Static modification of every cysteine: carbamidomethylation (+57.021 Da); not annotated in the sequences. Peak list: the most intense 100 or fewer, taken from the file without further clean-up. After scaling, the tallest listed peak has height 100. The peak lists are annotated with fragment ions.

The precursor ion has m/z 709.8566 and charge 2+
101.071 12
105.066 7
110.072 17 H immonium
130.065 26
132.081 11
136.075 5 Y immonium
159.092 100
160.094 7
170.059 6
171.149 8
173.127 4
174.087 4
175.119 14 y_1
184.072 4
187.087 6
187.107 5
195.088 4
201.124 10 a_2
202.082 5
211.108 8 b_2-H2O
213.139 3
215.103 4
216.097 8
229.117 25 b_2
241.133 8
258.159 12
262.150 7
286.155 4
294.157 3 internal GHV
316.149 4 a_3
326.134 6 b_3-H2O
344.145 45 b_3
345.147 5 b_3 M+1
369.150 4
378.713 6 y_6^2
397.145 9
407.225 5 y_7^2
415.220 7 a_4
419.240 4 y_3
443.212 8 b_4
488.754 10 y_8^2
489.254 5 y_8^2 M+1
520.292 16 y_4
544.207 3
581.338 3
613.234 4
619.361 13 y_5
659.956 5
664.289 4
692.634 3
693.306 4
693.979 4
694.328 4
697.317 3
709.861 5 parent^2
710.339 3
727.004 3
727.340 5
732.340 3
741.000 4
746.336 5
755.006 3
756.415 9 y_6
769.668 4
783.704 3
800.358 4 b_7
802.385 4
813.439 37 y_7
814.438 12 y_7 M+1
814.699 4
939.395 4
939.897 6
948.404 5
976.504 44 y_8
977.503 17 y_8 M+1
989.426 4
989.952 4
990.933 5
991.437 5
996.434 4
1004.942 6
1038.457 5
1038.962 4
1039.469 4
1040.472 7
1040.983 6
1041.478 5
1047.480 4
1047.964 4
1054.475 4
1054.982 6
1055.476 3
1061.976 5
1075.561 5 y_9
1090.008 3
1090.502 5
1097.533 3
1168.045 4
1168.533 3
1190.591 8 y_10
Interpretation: (+27.99)-TVDVYGHVTLMR (confidence 85%)
Mods: formylation on the N-terminus
Formula: C62H99N17O19S
Calculated mass: 1417.7024 Da
Backbone bonds with an ion: 9 of 11
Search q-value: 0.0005
Observed mass: 1417.699 Da

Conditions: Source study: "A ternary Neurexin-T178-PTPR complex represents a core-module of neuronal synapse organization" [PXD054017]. Species listed for the study: Mus musculus and Rattus norvegicus. Enzymatic digestion was performed using trypsin.